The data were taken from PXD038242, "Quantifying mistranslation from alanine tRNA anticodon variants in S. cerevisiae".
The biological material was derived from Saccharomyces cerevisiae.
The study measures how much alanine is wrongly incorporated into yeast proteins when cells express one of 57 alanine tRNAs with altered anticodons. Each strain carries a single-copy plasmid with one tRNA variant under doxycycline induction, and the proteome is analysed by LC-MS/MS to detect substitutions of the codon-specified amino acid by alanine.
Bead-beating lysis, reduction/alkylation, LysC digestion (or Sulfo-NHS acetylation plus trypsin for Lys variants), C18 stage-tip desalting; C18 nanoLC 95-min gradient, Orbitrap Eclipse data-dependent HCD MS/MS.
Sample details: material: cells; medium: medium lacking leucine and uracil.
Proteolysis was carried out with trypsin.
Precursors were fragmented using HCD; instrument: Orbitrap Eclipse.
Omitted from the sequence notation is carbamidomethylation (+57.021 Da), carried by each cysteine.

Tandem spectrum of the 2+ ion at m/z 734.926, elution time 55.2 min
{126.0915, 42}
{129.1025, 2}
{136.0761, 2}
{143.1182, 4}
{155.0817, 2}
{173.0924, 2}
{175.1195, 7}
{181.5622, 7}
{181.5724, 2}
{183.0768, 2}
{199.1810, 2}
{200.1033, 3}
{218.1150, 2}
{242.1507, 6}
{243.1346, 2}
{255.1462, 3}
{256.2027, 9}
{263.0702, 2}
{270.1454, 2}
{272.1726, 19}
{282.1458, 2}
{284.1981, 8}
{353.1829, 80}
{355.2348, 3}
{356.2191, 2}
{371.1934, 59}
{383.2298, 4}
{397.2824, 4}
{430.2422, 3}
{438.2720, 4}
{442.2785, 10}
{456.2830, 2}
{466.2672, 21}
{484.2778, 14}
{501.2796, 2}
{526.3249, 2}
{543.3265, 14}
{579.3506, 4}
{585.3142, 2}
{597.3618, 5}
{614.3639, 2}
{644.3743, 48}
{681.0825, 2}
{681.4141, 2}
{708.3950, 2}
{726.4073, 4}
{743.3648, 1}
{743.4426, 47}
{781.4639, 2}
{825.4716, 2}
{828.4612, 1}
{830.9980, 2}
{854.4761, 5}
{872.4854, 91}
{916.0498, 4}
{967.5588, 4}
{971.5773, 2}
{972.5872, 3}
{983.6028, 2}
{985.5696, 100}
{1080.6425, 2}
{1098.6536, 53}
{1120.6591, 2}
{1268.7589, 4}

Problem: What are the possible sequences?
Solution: EAK[Acetyl]LLEVTTK[Acetyl]PR
Conf.: 90%

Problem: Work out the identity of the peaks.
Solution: 985.5696 (y8), 872.4854 (y7), 353.1829 (b3-H2O), 371.1934 (b3), 1098.6536 (y9), 644.3743 (y5), 743.4426 (y6), 126.0915 (imm K(ac)-NH3), 466.2672 (b4-H2O), 272.1726 (y2), 543.3265 (y4), 484.2778 (b4), 442.2785 (y3), 256.2027 (int(K[Acetyl]L-CO)), 284.1981 (int(K[Acetyl]L)), 175.1195 (y1), 242.1507 (int(AK[Acetyl])), 597.3618 (b5), 854.4761 (y7-H2O), 1268.7589 (y10), 143.1182 (imm K(ac)), 397.2824 (int(K[Acetyl]LL)), 579.3506 (b5-H2O), 726.4073 (b6), 967.5588 (y8-H2O), 255.1462 (y2-NH3), 355.2348 (int(AK[Acetyl]L)), 526.3249 (int(K[Acetyl]LLE)), 708.3950 (b6-H2O), 183.0768 (b2-H2O), 1080.6425 (y9-H2O), 825.4716 (b7), 243.1346 (int(LE)), 456.2830 (a4), 356.2191 (int(LLE)), 173.0924 (a2)

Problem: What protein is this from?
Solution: Oxygen-dependent coproporphyrinogen-III oxidase (HEM13, P11353), residues 313 to 324.